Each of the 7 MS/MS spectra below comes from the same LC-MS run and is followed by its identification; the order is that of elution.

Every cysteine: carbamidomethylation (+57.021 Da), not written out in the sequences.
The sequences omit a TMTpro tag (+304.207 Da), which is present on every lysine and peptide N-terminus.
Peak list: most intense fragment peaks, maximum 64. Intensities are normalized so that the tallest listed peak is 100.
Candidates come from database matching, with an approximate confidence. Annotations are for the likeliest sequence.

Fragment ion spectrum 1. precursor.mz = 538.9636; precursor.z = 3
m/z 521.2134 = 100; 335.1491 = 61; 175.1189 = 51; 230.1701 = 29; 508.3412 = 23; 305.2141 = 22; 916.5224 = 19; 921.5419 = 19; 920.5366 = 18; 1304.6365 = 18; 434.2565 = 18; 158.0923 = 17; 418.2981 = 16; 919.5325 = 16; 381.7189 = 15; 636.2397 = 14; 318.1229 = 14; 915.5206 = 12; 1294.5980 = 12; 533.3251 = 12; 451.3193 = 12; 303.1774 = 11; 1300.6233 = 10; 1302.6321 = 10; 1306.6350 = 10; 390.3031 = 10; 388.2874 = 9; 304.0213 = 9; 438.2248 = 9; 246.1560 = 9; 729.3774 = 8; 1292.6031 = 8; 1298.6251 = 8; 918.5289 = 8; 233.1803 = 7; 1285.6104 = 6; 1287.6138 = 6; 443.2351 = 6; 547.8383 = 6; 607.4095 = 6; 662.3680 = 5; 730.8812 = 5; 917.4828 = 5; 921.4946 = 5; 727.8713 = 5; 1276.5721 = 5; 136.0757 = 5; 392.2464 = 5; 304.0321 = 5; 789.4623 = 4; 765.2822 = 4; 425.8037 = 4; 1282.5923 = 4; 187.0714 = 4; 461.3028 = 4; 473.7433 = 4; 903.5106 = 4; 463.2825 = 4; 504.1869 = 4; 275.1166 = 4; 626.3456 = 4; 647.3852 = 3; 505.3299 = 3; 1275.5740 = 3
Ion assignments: 521.2134: y4; 335.1491: y2; 175.1189: y1; 305.2141: tag ion; 158.0923: y1-NH3; 418.2981: b1; 636.2397: y5; 318.1229: y2-NH3; 390.3031: a1; 547.8383: b4 2+; 765.2822: y6; 425.8037: b2 2+; 504.1869: y4-NH3
Candidate peptides: {"IKEN(deam)GECR": "secure"}
Error: -0.2 ppm | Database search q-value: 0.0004 | Precursor neutral mass: 1613.869 Da | Order not fixed by the main ion series: G5-E6

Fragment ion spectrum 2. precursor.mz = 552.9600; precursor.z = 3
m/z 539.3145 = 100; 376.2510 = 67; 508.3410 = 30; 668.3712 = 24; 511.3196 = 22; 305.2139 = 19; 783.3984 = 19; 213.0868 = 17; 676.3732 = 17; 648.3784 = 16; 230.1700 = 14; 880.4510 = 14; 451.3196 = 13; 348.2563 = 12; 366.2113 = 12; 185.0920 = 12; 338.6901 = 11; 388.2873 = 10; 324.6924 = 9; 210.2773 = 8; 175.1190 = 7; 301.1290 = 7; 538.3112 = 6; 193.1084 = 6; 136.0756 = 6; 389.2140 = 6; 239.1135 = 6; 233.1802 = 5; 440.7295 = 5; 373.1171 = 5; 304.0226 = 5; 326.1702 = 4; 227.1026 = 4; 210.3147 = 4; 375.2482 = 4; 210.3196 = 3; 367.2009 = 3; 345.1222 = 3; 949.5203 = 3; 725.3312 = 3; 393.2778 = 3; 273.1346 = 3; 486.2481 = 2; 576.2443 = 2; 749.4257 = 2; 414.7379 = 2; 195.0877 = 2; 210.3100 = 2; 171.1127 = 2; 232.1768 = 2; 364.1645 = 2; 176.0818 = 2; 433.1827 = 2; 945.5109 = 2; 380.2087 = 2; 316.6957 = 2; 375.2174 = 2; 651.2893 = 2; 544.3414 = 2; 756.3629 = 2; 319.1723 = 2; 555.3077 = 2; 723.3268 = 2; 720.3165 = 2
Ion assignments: 539.3145: b2; 376.2510: b1; 508.3410: y2; 668.3712: y3; 511.3196: a2; 305.2139: tag ion; 783.3984: y4; 213.0868: internal-PD; 676.3732: b3; 648.3784: a3; 880.4510: y5; 451.3196: y1; 348.2563: a1; 185.0920: internal-PD-CO; 338.6901: b3 2+; 301.1290: internal-YH; 136.0756: Imm-Y; 389.2140: b4 2+; 239.1135: internal-HT; 440.7295: y5 2+; 373.1171: internal-PDC; 273.1346: internal-YH-CO; 486.2481: b6-H2O 2+; 380.2087: b4-H2O 2+
Candidate peptides: {"AYHTPDCGK": "secure"}
Error: -0.3 ppm | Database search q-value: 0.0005 | Precursor neutral mass: 1655.858 Da | Order not fixed by the main ion series: none

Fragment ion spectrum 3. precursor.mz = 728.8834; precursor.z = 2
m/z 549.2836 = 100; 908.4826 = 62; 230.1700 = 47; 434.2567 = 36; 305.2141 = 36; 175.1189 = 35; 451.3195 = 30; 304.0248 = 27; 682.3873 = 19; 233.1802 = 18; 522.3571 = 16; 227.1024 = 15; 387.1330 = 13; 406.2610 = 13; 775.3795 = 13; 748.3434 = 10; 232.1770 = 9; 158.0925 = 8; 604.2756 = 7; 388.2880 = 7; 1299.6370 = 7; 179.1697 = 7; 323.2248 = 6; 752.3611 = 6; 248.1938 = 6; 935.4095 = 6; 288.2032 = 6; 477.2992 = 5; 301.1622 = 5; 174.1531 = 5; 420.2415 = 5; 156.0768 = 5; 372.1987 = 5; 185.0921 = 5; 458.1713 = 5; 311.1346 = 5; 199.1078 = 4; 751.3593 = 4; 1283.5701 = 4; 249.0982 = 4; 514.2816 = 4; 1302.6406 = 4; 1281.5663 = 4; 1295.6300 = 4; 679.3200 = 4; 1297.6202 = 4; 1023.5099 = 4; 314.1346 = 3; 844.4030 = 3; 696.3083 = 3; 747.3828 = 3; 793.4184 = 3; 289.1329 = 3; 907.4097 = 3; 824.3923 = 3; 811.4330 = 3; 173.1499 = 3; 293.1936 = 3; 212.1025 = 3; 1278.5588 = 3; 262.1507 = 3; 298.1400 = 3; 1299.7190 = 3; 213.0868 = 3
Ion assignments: 549.2836: b2; 908.4826: y5; 434.2567: b1; 305.2141: tag ion; 451.3195: y1; 682.3873: y3; 522.3571: y2; 227.1024: internal-PE; 387.1330: internal-PEC; 406.2610: a1; 775.3795: b4; 935.4095: b5; 185.0921: internal-DP-CO; 458.1713: internal-PECA; 199.1078: internal-PE-CO; 1023.5099: y6; 747.3828: a4; 793.4184: y4-H2O; 907.4097: a5; 811.4330: y4; 213.0868: internal-DP
Candidate peptides: {"EDPECAK": "secure"}
Error: -0.2 ppm | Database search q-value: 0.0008 | Precursor neutral mass: 1455.752 Da | Order not fixed by the main ion series: none

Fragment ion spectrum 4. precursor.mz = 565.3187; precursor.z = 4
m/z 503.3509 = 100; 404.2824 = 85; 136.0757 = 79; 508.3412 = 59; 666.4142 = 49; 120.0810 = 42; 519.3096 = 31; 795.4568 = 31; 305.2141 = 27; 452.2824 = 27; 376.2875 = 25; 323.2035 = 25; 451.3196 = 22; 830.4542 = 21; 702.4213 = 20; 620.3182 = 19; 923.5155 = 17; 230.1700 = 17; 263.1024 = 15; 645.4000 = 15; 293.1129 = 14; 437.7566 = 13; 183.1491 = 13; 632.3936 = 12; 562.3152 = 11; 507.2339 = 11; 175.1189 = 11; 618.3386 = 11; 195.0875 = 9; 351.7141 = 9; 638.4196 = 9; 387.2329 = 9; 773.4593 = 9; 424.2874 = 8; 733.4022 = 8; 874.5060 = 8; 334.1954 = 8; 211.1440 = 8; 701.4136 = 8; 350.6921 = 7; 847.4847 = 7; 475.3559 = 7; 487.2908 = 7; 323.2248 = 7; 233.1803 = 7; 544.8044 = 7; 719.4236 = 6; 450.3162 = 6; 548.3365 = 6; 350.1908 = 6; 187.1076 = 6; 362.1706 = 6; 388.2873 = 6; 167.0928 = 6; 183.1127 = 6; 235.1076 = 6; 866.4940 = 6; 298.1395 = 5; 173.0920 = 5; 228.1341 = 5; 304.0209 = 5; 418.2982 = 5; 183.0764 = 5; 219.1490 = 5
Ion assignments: 503.3509: b2; 404.2824: b1; 136.0757: Imm-Y; 508.3412: y2; 666.4142: b3; 120.0810: Imm-F; 795.4568: b4; 305.2141: tag ion; 376.2875: a1; 323.2035: y3 2+; 451.3196: y1; 702.4213: y4; 923.5155: b6; 263.1024: internal-FD; 645.4000: y3; 293.1129: internal-YE; 437.7566: y6 2+; 618.3386: y9 2+; 195.0875: internal-GH; 351.7141: y4 2+; 638.4196: a3; 387.2329: y5 2+; 773.4593: y5; 874.5060: y6; 475.3559: a2; 487.2908: y7 2+; 544.8044: y8 2+; 362.1706: internal-VFD; 167.0928: internal-GH-CO; 235.1076: internal-FD-CO; 866.4940: b5; 173.0920: internal-TA; 228.1341: internal-AGV
Candidate peptides: {"VVYEAGVFDVTAGHGK with an M+1 precursor": "secure"}
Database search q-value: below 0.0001 | Precursor neutral mass: 2257.246 Da (M+1 peak) | Order not fixed by the main ion series: none

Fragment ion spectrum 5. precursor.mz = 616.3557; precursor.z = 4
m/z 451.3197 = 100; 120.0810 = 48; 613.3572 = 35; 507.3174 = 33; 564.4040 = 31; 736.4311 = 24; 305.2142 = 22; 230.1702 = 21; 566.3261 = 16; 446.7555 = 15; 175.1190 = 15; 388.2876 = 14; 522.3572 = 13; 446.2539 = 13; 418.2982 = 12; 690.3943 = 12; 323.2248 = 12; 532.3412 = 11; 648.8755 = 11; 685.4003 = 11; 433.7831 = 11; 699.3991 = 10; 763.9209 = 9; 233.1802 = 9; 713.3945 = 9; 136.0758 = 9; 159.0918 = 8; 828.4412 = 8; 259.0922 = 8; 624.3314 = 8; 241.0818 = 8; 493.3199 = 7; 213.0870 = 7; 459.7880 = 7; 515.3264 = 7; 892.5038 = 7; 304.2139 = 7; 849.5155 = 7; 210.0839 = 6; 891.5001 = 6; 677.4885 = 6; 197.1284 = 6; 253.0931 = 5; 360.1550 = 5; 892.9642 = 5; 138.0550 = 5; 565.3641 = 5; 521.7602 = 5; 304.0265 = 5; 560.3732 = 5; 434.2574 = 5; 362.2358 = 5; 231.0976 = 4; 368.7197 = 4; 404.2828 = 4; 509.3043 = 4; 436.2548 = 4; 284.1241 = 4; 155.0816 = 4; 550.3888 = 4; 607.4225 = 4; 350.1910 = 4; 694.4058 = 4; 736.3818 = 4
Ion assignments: 451.3197: y1; 120.0810: Imm-F; 613.3572: b5 2+; 507.3174: b3 2+; 564.4040: y2; 305.2142: tag ion; 690.3943: b7-H2O 2+; 648.8755: b6 2+; 433.7831: b2 2+; 699.3991: b7 2+; 763.9209: b8 2+; 828.4412: b9 2+; 259.0922: internal-EE; 241.0818: internal-EE-H2O; 213.0870: internal-PD; 677.4885: y3; 360.1550: internal-FPD; 892.9642: b10 2+; 434.2574: b1; 231.0976: internal-TE; 284.1241: internal-PDA
Candidate peptides: {"EKFPDATEEELLK with an M+1 precursor": "secure"}
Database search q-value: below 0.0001 | Precursor neutral mass: 2461.394 Da (M+1 peak) | Order not fixed by the main ion series: P4-D5

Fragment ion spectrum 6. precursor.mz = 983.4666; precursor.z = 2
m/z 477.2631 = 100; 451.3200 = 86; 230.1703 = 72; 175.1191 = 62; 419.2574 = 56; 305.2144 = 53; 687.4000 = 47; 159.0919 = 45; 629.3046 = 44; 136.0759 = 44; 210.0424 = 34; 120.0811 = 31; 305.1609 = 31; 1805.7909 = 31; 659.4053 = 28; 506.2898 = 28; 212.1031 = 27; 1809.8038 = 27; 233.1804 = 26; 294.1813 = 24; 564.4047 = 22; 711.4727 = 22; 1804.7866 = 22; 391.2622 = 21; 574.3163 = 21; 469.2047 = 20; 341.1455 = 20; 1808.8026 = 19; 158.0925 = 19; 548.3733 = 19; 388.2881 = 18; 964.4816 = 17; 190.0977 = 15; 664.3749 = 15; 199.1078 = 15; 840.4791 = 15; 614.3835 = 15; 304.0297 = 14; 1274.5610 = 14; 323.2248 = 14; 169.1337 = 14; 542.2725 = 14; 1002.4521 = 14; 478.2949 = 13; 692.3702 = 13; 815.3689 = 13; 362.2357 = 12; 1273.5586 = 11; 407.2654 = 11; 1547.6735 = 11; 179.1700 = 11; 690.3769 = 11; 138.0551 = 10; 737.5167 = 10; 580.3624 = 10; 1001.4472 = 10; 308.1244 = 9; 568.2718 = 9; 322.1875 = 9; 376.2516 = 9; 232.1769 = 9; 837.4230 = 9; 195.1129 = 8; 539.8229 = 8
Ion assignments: 175.1191: y1; 419.2574: b1; 305.2144: tag ion; 159.0919: Imm-W; 629.3046: y5; 136.0759: Imm-Y; 120.0811: Imm-F; 305.1609: y2-NH3; 506.2898: b2; 391.2622: a1; 158.0925: y1-NH3; 964.4816: b6; 664.3749: a3; 1274.5610: y11 13C; 542.2725: y4; 1002.4521: y8 13C; 478.2949: a2; 692.3702: b3; 815.3689: y7; 1273.5586: y11; 1001.4472: y8; 308.1244: internal-SGY; 322.1875: y2
Candidate peptides: {"NSWGSQWGESGYFR with an M+1 precursor": "secure"}
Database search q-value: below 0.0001 | Precursor neutral mass: 1964.919 Da (M+1 peak) | Order not fixed by the main ion series: G4-Q6, G8-E9, G11-Y12

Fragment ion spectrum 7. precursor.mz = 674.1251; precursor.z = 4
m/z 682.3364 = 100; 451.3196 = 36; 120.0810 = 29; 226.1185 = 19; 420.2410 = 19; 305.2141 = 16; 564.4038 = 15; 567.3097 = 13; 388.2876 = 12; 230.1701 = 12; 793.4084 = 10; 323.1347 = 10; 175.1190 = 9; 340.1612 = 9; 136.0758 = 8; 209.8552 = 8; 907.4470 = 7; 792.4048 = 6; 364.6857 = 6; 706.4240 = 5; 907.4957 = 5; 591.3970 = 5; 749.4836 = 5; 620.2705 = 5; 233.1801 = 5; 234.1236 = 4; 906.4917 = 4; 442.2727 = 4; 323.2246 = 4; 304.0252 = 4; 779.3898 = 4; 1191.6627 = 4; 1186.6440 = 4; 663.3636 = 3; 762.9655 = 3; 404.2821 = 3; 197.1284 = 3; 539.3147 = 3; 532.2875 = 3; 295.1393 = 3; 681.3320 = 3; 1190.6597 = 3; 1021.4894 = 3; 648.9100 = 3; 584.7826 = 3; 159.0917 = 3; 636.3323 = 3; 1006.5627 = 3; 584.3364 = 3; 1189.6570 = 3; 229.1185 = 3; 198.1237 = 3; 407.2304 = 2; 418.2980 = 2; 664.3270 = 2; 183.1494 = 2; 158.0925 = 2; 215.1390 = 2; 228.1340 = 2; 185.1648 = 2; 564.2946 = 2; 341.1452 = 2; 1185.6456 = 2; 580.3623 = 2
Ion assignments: 682.3364: b3; 451.3196: y1; 120.0810: Imm-F; 226.1185: internal-PQ; 420.2410: b1; 305.2141: tag ion; 564.4038: y2; 567.3097: b2; 340.1612: internal-PQN; 907.4470: b5; 706.4240: y7 2+; 591.3970: y5 2+; 749.4836: y4; 779.3898: b4; 663.3636: internal-DDK; 762.9655: y8 2+; 539.3147: a2; 1021.4894: b6; 648.9100: y6 2+; 229.1185: internal-LD; 198.1237: internal-PQ-CO; 664.3270: b3-H2O; 341.1452: internal-DPQ
Candidate peptides: {"DFDPQNFLDDKGQLK with an M+1 precursor": "secure"}
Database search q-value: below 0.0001 | Precursor neutral mass: 2692.471 Da (M+1 peak) | Order not fixed by the main ion series: G12-Q13

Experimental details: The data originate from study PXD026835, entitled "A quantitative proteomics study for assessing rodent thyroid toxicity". Sample origin: Rattus norvegicus. Experimental condition: strain: Wistar (RjHan:WI), male; material: liver; fraction: 2. Cleavage enzyme: trypsin. Spectra were acquired by HCD fragmentation; the instrument was Q Exactive HF.